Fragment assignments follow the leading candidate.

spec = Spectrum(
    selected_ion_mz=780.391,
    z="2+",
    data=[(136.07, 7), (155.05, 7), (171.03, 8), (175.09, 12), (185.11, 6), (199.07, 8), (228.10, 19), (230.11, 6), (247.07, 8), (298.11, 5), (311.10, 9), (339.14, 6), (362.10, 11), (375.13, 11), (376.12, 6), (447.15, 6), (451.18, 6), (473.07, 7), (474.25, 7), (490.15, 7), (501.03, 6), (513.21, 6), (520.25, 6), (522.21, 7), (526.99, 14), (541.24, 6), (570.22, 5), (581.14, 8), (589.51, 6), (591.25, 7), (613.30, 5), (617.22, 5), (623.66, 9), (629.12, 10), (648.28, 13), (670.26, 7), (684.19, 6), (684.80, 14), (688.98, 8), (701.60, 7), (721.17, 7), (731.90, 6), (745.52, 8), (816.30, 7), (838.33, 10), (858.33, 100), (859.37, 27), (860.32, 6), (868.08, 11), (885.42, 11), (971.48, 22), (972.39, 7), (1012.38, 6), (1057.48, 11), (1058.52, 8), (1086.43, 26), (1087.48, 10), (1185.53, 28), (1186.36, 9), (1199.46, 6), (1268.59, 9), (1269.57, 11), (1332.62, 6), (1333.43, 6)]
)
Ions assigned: 858.33 is y8, 1185.53 is y11, 859.37 is y8 isotope, 1086.43 is y10, 971.48 is y9, 228.10 is b2, 648.28 is y6, 175.09 is y1, 375.13 is b3, 1087.48 is y10 isotope, 1186.36 is y11 isotope, 591.25 is y5, 972.39 is y9 isotope, 474.25 is b4, 1333.43 is y12 isotope, 520.25 is y4, 1332.62 is y12
Sequences that fit:
- VQM(+15.99)VDLPLGATEDR - 0.99
Chemical formula: C65H110N18O24S; Calculated monoisotopic mass: 1558.7661 Da; Cleavages seen: 9 of 13; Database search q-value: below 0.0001; Source protein: Mg-protoporphyrin IX chelatase (Tery_3622, Q10YI2); Position in protein: 153-166; Protein's organism: Trichodesmium erythraeum; Order not fixed by the main ion series: V1-Q2, P7-L8, T11-D13

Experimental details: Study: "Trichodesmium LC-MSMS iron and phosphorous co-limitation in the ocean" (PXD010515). The origin of the sample is Trichodesmium erythraeum IMS101. Digestion protease: trypsin. Tandem mass spectra were obtained on Orbitrap Fusion. Fragment m/z values are accurate only to about 0.5.